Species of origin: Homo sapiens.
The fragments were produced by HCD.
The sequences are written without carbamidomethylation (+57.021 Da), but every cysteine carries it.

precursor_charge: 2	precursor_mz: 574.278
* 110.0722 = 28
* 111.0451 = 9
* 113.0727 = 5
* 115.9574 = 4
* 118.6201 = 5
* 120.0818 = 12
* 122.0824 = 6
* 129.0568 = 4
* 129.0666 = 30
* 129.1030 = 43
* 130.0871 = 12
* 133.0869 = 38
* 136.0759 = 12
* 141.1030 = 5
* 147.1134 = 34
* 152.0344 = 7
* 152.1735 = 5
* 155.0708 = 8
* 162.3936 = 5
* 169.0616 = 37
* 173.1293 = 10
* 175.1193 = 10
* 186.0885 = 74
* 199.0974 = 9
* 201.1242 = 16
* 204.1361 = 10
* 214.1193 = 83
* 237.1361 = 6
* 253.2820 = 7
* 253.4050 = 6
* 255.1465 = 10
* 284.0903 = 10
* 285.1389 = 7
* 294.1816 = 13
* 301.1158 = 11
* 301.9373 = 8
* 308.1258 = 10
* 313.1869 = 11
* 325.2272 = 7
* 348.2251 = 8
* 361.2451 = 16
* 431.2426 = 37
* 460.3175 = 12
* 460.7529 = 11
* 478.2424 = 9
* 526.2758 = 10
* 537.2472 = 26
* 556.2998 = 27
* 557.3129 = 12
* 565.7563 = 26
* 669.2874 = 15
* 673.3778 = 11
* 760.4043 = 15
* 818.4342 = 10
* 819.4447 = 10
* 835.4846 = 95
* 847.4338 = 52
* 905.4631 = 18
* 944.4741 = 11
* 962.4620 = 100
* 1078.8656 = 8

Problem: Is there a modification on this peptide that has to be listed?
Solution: Nope.

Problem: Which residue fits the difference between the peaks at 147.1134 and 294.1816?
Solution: The separation is 147.0682, consistent with phenylalanine (F) at residue mass 147.0684.

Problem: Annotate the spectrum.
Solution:
110.0722: imm(H)
120.0818: imm(F)
129.1030: y1-H2O
130.0871: y1-NH3
147.1134: y1
169.0616: b2-NH3
186.0885: b2
284.0903: b3-NH3
294.1816: y2
301.1158: b3
431.2426: y3
537.2472: y9-NH3 2+
565.7563: prec-NH3 2+
760.4043: y6
847.4338: y7
962.4620: y8

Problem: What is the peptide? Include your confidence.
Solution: GQDSSEIHFK, 0.99

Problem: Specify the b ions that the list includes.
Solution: b2 and b3.

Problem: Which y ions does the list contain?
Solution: y1, y2, y3, y6, y7 and y8.